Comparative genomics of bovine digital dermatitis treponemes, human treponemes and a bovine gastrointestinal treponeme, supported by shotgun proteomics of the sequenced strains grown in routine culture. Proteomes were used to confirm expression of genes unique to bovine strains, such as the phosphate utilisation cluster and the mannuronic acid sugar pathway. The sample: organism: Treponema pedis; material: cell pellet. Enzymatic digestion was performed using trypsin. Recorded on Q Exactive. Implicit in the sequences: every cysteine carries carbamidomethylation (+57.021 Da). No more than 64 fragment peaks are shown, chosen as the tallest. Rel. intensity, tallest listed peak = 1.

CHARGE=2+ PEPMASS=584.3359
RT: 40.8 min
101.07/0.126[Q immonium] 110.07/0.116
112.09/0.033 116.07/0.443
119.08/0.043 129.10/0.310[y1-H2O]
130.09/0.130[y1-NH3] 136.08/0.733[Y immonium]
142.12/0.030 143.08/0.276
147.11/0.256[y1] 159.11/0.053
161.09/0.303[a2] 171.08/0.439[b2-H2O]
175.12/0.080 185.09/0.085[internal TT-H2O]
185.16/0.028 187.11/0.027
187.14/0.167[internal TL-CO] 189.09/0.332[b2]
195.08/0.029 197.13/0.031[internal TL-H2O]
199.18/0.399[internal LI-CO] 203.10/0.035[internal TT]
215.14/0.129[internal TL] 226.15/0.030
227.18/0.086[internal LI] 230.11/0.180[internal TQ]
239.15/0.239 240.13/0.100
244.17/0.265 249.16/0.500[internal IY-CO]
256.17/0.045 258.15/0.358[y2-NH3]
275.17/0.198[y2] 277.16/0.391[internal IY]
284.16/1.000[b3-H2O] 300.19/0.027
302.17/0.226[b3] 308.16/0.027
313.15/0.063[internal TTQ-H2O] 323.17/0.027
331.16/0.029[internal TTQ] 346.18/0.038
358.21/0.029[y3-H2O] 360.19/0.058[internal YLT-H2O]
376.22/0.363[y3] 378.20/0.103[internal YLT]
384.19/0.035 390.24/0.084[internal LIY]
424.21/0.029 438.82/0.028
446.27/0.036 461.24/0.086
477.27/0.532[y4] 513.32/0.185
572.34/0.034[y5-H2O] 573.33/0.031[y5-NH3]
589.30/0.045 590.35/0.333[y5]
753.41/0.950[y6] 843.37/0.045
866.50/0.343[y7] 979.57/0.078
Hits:
#1 STLIYLTTQK	0.99
Mods: none
Theoretical neutral mass: 1166.6547 Da
Error: +2.2 ppm
Explained intensity: 79%
Bonds covered: 8 of 9
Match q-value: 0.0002
From protein: Uncharacterized protein (TPE_0432, S5ZY47)
Protein positions: 77-86
Observed mass: 1166.657 Da
Residues the ladder does not order: S1-T2